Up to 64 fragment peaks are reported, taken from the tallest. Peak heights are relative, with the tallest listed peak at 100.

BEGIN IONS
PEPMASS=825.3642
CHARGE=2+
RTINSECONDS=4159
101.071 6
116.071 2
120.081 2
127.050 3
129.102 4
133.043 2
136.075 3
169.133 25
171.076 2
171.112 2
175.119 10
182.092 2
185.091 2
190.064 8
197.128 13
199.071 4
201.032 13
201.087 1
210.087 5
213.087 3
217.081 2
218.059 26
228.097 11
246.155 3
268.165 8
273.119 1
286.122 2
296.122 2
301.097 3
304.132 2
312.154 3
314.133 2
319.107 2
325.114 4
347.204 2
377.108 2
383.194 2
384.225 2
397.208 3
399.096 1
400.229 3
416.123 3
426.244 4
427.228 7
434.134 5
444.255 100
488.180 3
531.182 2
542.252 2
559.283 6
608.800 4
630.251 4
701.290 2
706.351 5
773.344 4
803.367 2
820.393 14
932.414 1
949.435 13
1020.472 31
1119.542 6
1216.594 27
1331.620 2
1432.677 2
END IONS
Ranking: {"GC[Carbamidomethyl]TDPVAENFDPTAR": "very high, 99%"}
Modifications: carbamidomethylation on C2 | Molecular formula: C68H104N20O26S | Share of listed intensity explained: 83% | Cleavages seen: 13 of 14 | Protein: Ribulose bisphosphate carboxylase/oxygenase activase, chloroplastic (RCA, P10896) | Protein positions: 450-464 | Specificity: one end was not made by the enzyme
Marked peaks:
mz,ion
120.081,imm. F
133.043,imm. C(cam)
169.133,int. PV-CO
171.112,int. VA
175.119,y1
185.091,int. DP-CO
190.064,a2
197.128,int. PV
199.071,int. TD-H2O
201.087,int. AE
213.087,int. DP
217.081,int. TD
218.059,b2
246.155,y2
268.165,int. PVA
296.122,int. TDP-H2O
301.097,b3-H2O
312.154,int. DPV
314.133,int. TDP
319.107,b3
347.204,y3
383.194,int. DPVA
397.208,int. PVAE
416.123,b4-H2O
426.244,y4-H2O
427.228,y4-NH3
434.134,b4
444.255,y4
531.182,b5
542.252,y5-NH3
559.283,y5
608.800,y11(2+)
630.251,b6
701.290,b7
706.351,y6
803.367,y7-NH3
820.393,y7
932.414,y8-NH3
949.435,y8
1020.472,y9
1119.542,y10
1216.594,y11
1331.620,y12
1432.677,y13

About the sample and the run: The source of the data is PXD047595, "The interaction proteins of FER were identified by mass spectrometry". The sample is from Arabidopsis thaliana. The protease here was trypsin. Acquired on Q Exactive Plus with HCD.